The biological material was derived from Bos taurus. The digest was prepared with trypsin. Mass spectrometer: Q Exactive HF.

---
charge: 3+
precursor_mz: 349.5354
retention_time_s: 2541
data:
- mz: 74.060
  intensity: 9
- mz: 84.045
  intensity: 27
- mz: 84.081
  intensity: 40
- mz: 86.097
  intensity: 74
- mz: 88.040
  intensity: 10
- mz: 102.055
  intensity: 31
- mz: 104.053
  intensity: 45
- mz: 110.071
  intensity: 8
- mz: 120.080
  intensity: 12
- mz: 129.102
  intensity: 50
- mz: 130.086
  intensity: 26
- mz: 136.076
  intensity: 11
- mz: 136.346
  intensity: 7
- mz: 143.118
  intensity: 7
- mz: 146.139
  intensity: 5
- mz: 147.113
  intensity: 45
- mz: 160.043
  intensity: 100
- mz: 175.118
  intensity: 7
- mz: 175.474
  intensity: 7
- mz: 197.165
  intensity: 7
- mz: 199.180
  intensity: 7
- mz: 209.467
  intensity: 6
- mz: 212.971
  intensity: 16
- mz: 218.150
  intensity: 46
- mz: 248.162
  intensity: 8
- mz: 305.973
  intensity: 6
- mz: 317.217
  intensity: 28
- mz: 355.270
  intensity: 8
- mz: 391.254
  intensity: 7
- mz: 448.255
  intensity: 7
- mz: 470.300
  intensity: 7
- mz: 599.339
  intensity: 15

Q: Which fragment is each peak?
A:
* 147.11 = y1 +K
* 74.06 = y1++
* 218.15 = y2 +A
* 317.22 = y3 +V
* 448.26 = y4 +M
* 355.27 = b3 +KLI
* 470.30 = b4 +D
* 599.34 = b5 +E
* 129.10 = y1-H2O
* 130.09 = y1-NH3
* 84.05 = Imm-E-H2O
* 84.08 = Imm-K-NH3
* 86.10 = Imm-L/I
* 88.04 = Imm-D
* 102.06 = Imm-E
* 104.05 = Imm-M

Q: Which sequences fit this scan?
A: KLIDEMVAK
Certainty: 99%

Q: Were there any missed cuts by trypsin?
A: The count is 1, after K1.

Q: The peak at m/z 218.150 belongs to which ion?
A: m/z 218.150 is due to y2, that is, the last 2 residues (AK), charge 1+.